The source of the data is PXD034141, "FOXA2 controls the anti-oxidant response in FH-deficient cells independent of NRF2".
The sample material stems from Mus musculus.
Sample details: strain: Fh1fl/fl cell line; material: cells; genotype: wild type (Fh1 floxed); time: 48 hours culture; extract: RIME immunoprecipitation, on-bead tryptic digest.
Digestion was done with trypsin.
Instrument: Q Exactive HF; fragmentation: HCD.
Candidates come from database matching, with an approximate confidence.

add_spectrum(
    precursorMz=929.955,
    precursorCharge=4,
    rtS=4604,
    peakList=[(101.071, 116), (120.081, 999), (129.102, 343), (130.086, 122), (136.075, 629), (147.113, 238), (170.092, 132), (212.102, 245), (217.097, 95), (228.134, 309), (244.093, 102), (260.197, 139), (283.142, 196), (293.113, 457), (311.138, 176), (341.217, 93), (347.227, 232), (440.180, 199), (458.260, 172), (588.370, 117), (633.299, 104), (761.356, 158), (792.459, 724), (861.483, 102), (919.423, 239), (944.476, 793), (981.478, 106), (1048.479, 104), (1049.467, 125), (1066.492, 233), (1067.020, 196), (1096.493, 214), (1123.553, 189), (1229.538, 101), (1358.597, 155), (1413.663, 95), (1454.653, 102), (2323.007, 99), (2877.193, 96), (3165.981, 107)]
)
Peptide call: FNKDQQSAFYEILNMPNLNEEQRN[Deamidated]GFIQSLK [0.80]
Measured neutral mass: 3715.791 Da
Annotated peaks: 101.071: immonium Q, 120.081: immonium F, 129.102: y1-H2O, 130.086: y1-NH3, 136.075: immonium Y, 147.113: y1, 212.102: int PN, 228.134: int LN, 244.093: int DQ, 260.197: y2, 283.142: int FY-CO, 293.113: int YE, 311.138: int FY, 341.217: int ILN, 347.227: y3, 440.180: int FYE, 458.260: y4-NH3, 588.370: y5, 633.299: b5, 761.356: b6, 792.459: y7, 919.423: b8, 944.476: y16^2, 1048.479: b9-H2O, 1049.467: b9-NH3, 1066.492: b9, 1067.020: y18^2, 1123.553: y19^2, 1358.597: b11, 1454.653: b12-NH3